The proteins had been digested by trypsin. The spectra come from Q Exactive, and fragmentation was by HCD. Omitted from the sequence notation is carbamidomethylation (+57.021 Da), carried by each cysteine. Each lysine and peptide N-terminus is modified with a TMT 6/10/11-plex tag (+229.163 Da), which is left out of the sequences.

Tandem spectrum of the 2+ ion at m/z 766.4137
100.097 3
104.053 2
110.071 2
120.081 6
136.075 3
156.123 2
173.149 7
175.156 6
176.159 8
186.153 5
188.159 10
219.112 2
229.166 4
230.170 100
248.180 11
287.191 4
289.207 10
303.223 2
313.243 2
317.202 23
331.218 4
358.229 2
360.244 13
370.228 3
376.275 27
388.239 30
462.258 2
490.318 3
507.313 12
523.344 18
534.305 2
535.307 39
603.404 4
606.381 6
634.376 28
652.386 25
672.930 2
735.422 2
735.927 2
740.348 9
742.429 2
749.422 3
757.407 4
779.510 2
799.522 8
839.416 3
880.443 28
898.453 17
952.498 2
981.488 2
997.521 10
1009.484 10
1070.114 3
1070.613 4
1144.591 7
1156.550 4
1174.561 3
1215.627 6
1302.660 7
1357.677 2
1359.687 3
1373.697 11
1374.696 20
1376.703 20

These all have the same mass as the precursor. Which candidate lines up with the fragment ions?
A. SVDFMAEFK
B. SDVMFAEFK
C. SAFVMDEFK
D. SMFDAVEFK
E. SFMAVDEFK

C, SAFVMDEFK.

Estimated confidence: high, 99%
Peak assignments: 376.275 y1, 523.344 y2, 652.386 y3, 898.453 y5, 997.521 y6, 1144.591 y7, 1215.627 y8, 317.202 b1, 388.239 b2, 535.307 b3, 634.376 b4, 880.443 b6, 1009.484 b7, 1156.550 b8, 370.228 b2-H2O, 289.207 a1, 360.244 a2, 507.313 a3, 606.381 a4, 981.488 a7, 757.407 precursor-H2O²⁺, 219.112 int. AF, 104.053 M immonium, 120.081 F immonium, 230.170 intact tag